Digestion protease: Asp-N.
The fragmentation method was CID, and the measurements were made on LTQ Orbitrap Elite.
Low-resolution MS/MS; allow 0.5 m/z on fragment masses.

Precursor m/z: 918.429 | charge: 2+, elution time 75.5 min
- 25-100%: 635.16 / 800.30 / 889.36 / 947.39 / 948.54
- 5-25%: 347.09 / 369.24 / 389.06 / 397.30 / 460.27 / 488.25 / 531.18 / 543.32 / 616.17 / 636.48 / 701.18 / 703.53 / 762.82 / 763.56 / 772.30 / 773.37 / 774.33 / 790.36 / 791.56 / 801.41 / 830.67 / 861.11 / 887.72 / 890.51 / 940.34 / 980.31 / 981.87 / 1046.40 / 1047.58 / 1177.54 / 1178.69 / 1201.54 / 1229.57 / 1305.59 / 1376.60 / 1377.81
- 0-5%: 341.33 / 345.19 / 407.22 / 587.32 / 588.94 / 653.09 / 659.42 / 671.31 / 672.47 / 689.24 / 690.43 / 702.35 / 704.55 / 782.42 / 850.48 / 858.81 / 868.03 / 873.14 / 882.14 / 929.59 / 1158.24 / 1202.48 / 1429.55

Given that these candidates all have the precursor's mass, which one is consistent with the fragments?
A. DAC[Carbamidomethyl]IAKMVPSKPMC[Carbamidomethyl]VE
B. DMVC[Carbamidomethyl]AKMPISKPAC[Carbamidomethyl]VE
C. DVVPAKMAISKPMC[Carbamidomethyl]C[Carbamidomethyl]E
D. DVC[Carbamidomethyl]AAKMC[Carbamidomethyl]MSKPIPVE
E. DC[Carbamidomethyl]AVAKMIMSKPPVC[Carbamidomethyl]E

A; DAC[Carbamidomethyl]IAKMVPSKPMC[Carbamidomethyl]VE. Per candidate, the matched b and y ions number 21 for A, 6 for B, 1 for C, 3 for D and 7 for E.

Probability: 0.99
Explained peaks: [(347.09, "b3"), (389.06, "y3-H2O"), (407.22, "y3"), (460.27, "b4"), (531.18, "b5"), (635.16, "y5"), (659.42, "b6"), (772.30, "b7-H2O"), (790.36, "b7"), (850.48, "y7"), (861.11, "y15 2+"), (889.36, "b8"), (890.51, "b8 isotope"), (947.39, "y8"), (948.54, "y8 isotope"), (1046.40, "y9"), (1047.58, "y9 isotope"), (1177.54, "y10"), (1178.69, "y10 isotope"), (1201.54, "b11"), (1202.48, "b11 isotope"), (1305.59, "y11"), (1376.60, "y12"), (1429.55, "b13")]